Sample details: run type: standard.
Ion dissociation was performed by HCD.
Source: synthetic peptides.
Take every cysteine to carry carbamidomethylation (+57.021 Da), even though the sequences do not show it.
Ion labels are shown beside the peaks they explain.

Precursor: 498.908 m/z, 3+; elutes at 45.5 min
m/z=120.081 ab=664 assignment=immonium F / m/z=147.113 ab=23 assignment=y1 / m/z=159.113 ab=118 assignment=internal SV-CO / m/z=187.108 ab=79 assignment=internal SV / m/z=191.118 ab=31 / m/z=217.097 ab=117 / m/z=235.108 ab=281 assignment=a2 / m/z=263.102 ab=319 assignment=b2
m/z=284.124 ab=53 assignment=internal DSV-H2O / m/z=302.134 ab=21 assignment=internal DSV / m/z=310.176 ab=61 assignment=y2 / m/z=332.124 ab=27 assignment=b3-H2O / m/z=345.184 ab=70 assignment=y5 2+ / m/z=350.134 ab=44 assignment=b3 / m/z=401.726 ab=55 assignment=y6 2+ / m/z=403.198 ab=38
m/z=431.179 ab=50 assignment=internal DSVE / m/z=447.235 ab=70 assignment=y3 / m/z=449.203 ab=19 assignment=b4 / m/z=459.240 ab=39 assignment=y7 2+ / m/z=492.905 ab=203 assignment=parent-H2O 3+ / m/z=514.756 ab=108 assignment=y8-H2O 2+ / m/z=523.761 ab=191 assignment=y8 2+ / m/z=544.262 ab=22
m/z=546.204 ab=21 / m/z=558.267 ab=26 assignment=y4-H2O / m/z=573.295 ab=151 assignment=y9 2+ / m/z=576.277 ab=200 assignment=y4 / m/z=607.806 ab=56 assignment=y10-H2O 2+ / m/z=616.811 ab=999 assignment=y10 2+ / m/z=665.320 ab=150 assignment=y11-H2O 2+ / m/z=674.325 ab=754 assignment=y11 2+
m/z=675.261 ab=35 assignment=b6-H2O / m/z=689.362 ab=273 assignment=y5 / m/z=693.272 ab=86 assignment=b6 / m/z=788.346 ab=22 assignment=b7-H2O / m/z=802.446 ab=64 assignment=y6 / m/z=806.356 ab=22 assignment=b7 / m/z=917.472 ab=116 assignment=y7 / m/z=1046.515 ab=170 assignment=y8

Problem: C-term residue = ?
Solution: K, lysine.

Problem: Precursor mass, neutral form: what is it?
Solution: 1493.702 Da, calculated as (m/z − 1.00728) × 3.

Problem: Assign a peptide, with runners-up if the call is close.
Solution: FDSVEDIIEHYK (99%)